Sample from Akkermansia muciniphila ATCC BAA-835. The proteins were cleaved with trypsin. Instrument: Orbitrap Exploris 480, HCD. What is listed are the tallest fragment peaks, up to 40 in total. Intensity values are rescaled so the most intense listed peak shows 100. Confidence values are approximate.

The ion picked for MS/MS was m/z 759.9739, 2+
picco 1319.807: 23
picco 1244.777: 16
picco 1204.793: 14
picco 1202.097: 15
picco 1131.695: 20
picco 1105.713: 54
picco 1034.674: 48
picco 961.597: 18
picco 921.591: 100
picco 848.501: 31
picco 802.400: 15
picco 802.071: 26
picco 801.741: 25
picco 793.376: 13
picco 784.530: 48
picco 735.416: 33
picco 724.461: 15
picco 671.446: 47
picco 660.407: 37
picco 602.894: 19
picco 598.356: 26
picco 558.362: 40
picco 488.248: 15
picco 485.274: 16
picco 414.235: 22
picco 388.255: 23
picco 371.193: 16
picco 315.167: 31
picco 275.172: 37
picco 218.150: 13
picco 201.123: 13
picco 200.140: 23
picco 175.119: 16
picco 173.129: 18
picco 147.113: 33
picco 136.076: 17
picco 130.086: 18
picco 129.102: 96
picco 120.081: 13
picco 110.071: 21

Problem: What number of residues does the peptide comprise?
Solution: A total of 15 residues.

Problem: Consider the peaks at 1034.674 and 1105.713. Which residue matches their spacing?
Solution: The gap is 71.039, which matches alanine (A), residue mass 71.037.

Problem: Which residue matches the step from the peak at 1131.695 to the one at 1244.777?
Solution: The residue matching the gap of 113.082 is leucine or isoleucine (L/I), residue mass 113.084.

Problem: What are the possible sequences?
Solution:
* AKDVALHIIGLLGAK (prob. 99%)

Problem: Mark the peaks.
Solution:
m/z 921.591: y9
m/z 129.102: y1-H2O
m/z 1105.713: y11
m/z 784.530: y8
m/z 1034.674: y10
m/z 671.446: y7
m/z 558.362: y6
m/z 660.407: y13 2+
m/z 275.172: y3
m/z 735.416: b7
m/z 147.113: y1
m/z 848.501: b8
m/z 315.167: b3
m/z 598.356: b6
m/z 1319.807: y13
m/z 388.255: y4
m/z 200.140: b2
m/z 414.235: b4
m/z 110.071: immonium H
m/z 1131.695: b11
m/z 602.894: y12 2+
m/z 130.086: y1-NH3
m/z 485.274: b5
m/z 1244.777: b12
m/z 724.461: y14 2+
m/z 218.150: y2
m/z 201.123: y2-NH3

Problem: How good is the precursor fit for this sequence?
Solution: Using the theoretical m/z of 759.9720, one obtains an error of +2.6 ppm.

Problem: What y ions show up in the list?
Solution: y1, y2, y3, y4, y6, y7, y8, y9, y10, y11, y12, y13 and y14.